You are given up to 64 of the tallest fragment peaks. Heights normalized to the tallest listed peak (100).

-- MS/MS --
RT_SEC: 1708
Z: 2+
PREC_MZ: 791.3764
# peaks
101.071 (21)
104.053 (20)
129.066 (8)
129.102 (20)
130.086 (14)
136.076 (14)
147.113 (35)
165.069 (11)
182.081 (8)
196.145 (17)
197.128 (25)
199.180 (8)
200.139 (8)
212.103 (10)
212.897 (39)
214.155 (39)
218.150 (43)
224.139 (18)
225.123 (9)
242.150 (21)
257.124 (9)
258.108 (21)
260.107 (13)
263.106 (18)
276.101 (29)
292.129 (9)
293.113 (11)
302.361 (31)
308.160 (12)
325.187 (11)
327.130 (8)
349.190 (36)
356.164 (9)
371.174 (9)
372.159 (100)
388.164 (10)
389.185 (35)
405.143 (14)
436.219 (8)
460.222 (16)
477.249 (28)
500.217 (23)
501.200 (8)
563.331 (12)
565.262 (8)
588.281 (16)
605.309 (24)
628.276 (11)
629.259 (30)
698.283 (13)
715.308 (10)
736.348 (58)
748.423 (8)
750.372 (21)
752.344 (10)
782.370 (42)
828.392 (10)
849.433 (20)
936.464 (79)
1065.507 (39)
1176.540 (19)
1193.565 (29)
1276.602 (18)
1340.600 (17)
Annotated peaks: 147.113 -> y1 +K | 218.150 -> y2 +A | 349.190 -> y3 +M | 477.249 -> y4 +Q | 605.309 -> y5 +Q | 736.348 -> y6 +M | 849.433 -> y7 +I | 936.464 -> y8 +S | 1065.507 -> y9 +Q(+0.98) | 1193.565 -> y10 +Q | 1340.600 -> y11 +M(+15.99) | 242.150 -> b2 +QL | 389.185 -> b3 +M(+15.99) | 129.102 -> y1-H2O | 130.086 -> y1-NH3 | 200.139 -> y2-H2O | 460.222 -> y4-NH3 | 588.281 -> y5-NH3 | 1176.540 -> y10-NH3 | 1276.602 -> y11-CH4SO | 224.139 -> b2-H2O | 225.123 -> b2-NH3 | 325.187 -> b3-CH4SO | 371.174 -> b3-H2O | 372.159 -> b3-NH3 | 500.217 -> b4-NH3 | 628.276 -> b5-H2O | 629.259 -> b5-NH3 | 715.308 -> b6-H2O | 828.392 -> b7-H2O | 101.071 -> a1 | 214.155 -> a2 | 782.370 -> precursor-H2O 2+ | 257.124 -> internal QQ | 258.108 -> internal QQ(+0.98) | 260.107 -> internal MQ | 276.101 -> internal M(+15.99)Q | 388.164 -> internal MQQ | 405.143 -> internal M(+15.99)QQ(+0.98) | 104.053 -> imm. M
Best candidate: QLM(+15.99)QQ(+0.98)SIMQQMAK - near certain
PTMs: oxidation on M3 and deamidation on Q5; Elemental formula: C64H112N18O22S3; Theoretical neutral mass: 1580.7361 Da; Error: +1.4 ppm; Share of listed intensity explained: 76%; Bonds covered: 11 of 12; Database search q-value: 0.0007; Neutral mass: 1580.738 Da; Order taken from the database: Q1-L2

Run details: The sample was sourced from Legionella pneumophila. Proteins were subjected to digestion with trypsin. Acquired on Q Exactive with HCD.